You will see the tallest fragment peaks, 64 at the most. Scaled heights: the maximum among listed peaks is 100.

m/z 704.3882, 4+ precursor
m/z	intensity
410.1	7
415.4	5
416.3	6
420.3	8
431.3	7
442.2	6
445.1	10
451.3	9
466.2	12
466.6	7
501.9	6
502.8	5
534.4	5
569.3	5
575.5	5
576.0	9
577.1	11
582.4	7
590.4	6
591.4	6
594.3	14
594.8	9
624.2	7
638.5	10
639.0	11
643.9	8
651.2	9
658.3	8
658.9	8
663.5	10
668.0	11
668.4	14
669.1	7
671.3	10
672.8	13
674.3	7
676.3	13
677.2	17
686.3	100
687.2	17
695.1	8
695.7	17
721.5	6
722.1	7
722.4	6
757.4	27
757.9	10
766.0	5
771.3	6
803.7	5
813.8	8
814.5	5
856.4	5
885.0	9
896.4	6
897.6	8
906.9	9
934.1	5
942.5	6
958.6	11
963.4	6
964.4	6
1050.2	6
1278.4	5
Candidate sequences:
* [TMTpro]-TLAVELADALPLIWTEGQSAGAAGR: 0.90
Modified residues: a TMTpro tag on the N-terminus
Formula: C119[13C]7H205N31[15N]2O39
Calculated monoisotopic mass: 2813.5248 Da
Error: -0.4 ppm
Share of listed intensity explained: 7%
Cleavages seen: 5 of 24
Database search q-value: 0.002
Protein: Regulator of the mannose operon, ManO (KY5_3191c, A0A291Q942)
Residues: 251-275
Measured neutral mass: 2813.524 Da
Stretches of unproven order: T1-A3, V4-L6, D8-L10, P11-A20, G21-R25
Explained peaks: 431.3 = y5 | 590.4 = b3 | 671.3 = b4-H2O | 757.9 = y15 2+ | 906.9 = y18 2+ | 942.5 = y19 2+

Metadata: This sample is of Streptomyces formicae origin. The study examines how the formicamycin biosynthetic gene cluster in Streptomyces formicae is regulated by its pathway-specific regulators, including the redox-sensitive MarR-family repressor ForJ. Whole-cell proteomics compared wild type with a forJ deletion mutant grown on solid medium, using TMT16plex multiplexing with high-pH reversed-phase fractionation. Sample conditions: material: whole-cell biomass; medium: SFM agar; time: 5 days growth. Proteins were proteolysed with trypsin. Tandem mass spectra were obtained on Orbitrap Eclipse by means of CID fragmentation. The fragment scans are low resolution (about ±0.5 m/z).